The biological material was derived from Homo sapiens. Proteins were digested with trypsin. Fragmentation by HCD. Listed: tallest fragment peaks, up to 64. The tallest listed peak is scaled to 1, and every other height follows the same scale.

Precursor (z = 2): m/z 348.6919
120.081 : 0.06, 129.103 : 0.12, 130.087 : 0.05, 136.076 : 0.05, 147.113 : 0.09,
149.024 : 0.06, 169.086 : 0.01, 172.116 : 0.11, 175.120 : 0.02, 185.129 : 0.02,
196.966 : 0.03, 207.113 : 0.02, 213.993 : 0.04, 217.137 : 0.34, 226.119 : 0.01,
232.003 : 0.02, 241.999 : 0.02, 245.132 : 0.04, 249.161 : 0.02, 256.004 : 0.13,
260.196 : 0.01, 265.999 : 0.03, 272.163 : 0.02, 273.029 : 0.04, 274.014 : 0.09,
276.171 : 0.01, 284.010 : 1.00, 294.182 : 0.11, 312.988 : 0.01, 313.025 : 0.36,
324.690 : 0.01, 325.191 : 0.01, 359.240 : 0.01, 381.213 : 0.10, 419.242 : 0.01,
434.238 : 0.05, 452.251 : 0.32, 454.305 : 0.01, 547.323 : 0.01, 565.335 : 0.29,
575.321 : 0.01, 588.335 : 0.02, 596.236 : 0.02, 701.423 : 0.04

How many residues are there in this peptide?
It contains 6 residues.

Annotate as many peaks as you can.
120.081  imm. F
129.103  y_1-H2O+
130.087  y_1-NH3+
147.113  y_1+
217.137  a_2+
245.132  b_2+
272.163  internal LAS
276.171  y_2-H2O+
294.182  y_2+
381.213  y_3+
434.238  y_4-H2O+
452.251  y_4+
547.323  y_5-H2O+
565.335  y_5+

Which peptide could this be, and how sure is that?
MLASFK
Match confidence: almost certain, 99%
Close rivals: none in contention

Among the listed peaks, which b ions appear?
b2.

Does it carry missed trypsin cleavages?
No missed cleavages.

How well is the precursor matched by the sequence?
By calculation the m/z is 348.6911, which means an error of +2.3 ppm.